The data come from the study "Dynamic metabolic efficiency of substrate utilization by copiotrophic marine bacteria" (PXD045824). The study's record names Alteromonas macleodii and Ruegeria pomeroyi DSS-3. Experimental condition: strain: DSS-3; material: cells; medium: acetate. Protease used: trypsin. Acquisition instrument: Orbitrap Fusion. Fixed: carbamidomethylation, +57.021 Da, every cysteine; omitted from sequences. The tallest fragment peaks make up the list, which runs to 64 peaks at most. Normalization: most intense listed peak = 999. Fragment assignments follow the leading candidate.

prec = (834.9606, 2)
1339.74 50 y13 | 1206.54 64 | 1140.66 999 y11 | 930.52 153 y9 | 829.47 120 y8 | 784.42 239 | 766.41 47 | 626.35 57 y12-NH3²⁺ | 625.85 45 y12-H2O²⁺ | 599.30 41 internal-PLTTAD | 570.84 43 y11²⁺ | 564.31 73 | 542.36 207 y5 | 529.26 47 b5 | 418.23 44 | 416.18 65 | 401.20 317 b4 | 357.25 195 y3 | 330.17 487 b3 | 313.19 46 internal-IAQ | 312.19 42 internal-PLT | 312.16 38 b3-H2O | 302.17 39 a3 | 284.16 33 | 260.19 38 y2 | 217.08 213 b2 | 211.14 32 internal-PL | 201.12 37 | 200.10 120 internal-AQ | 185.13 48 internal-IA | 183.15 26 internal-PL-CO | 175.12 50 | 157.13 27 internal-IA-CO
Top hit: TDIAQPLTTADGKPLK - confident
Modifications: none | Precursor mass error: -1.6 ppm | Matched intensity: 84% | Bonds covered: 9 of 15 | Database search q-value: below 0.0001 | From protein: Polyamine ABC transporter, permease protein (SPO3474, Q5LMT8) | Neutral mass: 1667.907 Da | Order not fixed by the main ion series: T1-D2, P6-L7, T9-D11, G12-K13, L15-K16